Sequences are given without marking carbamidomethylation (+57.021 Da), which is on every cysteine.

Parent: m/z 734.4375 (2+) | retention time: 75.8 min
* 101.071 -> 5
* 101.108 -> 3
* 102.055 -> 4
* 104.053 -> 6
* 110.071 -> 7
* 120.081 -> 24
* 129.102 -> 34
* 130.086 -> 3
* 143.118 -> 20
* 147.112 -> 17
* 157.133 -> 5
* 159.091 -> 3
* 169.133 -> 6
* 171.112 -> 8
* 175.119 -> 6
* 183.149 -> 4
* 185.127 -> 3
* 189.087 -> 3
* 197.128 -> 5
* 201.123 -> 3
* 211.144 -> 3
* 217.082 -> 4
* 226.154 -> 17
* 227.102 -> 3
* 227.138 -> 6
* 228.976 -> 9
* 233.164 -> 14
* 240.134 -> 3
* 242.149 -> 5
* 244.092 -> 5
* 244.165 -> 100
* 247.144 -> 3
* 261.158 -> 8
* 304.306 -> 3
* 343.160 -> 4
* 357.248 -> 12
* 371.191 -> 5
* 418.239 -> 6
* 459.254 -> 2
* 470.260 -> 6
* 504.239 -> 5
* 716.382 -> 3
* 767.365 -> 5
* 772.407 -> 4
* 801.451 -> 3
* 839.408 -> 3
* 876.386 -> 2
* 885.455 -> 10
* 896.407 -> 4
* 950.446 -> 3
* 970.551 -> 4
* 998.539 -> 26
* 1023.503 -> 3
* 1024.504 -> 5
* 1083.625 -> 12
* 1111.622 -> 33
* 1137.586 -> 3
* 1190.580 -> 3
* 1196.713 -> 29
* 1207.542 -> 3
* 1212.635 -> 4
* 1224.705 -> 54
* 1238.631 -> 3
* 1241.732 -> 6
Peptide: (+42.01)-AIPGRQYGLILPK
ID confidence: confident, 99%
Modifications: acetylation on the N-terminus; Monoisotopic mass: 1466.8609 Da; Cleavages seen: 6 of 12; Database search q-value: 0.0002; Source protein: Nuclear speckle splicing regulatory protein 1 (NSRP1, Q9H0G5); Residues: 2-14; Taxon: Homo sapiens; Precursor neutral mass: 1466.860 Da
Fragment annotation: {"101.071": "imm. Q", "101.108": "imm. K", "129.102": "y1-H2O", "130.086": "y1-NH3", "143.118": "internal GL-CO", "147.112": "y1", "171.112": "internal GL", "183.149": "internal IP-CO", "211.144": "internal IP", "226.154": "y2-H2O", "227.138": "b2", "244.165": "y2", "357.248": "y3", "885.455": "b8", "998.539": "b9", "1083.625": "a10", "1111.622": "b10", "1196.713": "a11", "1224.705": "b11", "1241.732": "y11"}

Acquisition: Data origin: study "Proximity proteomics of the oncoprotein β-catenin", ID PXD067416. Sample source (organism): Homo sapiens. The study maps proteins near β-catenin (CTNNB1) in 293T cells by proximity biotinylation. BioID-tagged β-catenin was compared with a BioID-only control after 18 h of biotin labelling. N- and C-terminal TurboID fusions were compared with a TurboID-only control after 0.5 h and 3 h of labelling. Proteins were digested with trypsin. Fragmentation: HCD; instrument: LTQ Orbitrap Velos.